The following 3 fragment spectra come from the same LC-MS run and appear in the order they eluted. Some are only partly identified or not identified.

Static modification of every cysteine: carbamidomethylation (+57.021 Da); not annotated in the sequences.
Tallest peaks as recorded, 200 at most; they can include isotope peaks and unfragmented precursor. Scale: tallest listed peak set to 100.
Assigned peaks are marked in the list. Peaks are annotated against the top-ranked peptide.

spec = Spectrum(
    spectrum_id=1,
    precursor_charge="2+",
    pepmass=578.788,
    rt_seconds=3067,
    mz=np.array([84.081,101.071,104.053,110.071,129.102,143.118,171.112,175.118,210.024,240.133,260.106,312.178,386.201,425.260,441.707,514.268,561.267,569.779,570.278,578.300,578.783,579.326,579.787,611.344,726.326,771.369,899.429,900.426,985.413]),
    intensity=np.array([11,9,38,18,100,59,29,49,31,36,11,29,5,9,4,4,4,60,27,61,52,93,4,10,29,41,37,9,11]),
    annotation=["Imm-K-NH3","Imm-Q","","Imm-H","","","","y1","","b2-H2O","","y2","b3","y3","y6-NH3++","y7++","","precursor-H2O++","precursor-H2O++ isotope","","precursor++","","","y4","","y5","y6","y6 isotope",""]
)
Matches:
1) EKQCWLHR, probability 0.99
Calculated monoisotopic mass: 1155.5607 Da
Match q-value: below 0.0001
Species: Pseudomonas putida

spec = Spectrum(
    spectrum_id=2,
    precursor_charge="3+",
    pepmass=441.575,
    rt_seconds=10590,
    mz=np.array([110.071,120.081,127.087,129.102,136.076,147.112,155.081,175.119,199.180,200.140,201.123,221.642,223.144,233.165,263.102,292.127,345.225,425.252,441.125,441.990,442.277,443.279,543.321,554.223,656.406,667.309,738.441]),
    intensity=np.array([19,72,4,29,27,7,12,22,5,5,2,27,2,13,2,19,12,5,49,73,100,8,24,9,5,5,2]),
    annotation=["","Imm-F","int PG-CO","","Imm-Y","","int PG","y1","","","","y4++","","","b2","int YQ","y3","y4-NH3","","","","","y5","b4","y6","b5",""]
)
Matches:
1) FDYQILTPGLR, probability 0.75
2) FDYQLLTPGLR, probability 0.25
I/L variants: identical fragment masses.

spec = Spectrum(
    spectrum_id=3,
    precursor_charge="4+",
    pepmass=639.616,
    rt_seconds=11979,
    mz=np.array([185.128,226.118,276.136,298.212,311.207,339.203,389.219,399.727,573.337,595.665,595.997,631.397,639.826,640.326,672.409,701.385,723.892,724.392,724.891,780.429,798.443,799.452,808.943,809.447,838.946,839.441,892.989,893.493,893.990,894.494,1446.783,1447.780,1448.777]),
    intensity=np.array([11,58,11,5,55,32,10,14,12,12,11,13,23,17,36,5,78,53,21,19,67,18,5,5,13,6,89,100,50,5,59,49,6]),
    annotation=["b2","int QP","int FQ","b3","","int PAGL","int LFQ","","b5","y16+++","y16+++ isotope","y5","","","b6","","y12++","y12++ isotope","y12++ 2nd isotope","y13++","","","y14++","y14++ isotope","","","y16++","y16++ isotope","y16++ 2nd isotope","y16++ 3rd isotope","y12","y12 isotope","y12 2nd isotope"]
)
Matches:
1) ALLFQVVPAGLPYDVVNQPMKKK, probability 0.90
Calculated monoisotopic mass: 2554.4345 Da
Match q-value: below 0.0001
Species: Pseudomonas putida

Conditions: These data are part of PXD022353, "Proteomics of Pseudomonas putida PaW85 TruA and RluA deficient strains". Biological source: Pseudomonas putida KT2440. Recorded for this sample: strain: PaW85 (KT2440 isogenic); material: whole cells; genotype: truA deletion; medium: M9 glucose + casamino acids; time: mid-log phase. Digestion protease: trypsin. MS/MS acquired on LTQ Orbitrap XL.